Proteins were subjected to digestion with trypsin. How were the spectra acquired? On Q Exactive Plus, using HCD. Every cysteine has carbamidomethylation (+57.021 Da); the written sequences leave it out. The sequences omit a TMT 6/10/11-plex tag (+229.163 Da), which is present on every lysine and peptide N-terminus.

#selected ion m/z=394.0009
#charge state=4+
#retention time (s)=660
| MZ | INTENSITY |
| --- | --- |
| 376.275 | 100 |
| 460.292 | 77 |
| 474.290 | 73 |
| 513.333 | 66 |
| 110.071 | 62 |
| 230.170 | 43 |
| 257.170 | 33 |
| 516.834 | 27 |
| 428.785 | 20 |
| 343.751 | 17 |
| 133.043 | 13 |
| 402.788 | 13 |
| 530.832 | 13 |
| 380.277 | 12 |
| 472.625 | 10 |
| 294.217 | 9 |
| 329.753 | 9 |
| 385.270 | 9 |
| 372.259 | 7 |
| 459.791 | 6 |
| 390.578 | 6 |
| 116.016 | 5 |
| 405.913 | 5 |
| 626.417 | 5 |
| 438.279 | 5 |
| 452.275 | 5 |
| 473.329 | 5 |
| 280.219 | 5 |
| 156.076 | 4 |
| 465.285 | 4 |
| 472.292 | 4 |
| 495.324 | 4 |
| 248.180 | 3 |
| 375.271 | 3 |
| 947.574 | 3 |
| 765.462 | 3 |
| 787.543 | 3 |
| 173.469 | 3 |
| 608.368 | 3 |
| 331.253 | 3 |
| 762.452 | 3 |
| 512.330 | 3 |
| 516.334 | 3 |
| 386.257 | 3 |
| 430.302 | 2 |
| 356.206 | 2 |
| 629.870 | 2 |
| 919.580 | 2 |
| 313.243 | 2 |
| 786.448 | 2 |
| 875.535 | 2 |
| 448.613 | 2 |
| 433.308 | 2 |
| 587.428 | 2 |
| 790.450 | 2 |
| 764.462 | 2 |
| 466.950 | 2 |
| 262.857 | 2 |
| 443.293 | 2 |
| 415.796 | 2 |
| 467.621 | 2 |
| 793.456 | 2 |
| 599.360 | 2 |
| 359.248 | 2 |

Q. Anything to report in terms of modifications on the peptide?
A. No, none to report.

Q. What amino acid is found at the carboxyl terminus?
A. Lysine (K)

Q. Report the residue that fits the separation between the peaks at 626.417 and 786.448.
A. Taking the difference yields 160.031, in agreement with cysteine (C) with carbamidomethylation, residue mass 160.031.

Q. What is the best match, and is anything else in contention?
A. KVTCIHK (0.99)

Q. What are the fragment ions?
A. 376.275 y1 +K | 513.333 y2 +H | 257.170 y2++ | 626.417 y3 +I | 786.448 y4 +C | 587.428 b1 +K | 294.217 b1++ | 343.751 b2++ +V | 787.543 b3 +T | 947.574 b4 +C | 474.290 b4++ | 530.832 b5++ +I | 599.360 b6++ +H | 359.248 y1-NH3 | 495.324 y2-H2O | 385.270 b3-H2O++ | 465.285 b4-H2O++ | 919.580 a4 | 110.071 imm. H | 133.043 imm. C(cam) | 230.170 intact tag

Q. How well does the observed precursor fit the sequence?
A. The calculated value is m/z 394.0020, and the resulting error is -2.9 ppm.

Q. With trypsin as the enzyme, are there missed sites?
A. The enzyme failed to cut after K1, giving a count of 1.

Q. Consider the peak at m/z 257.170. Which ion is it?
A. The ion at m/z 257.170 is y2++, corresponding to the last 2 residues (HK), charge 2+.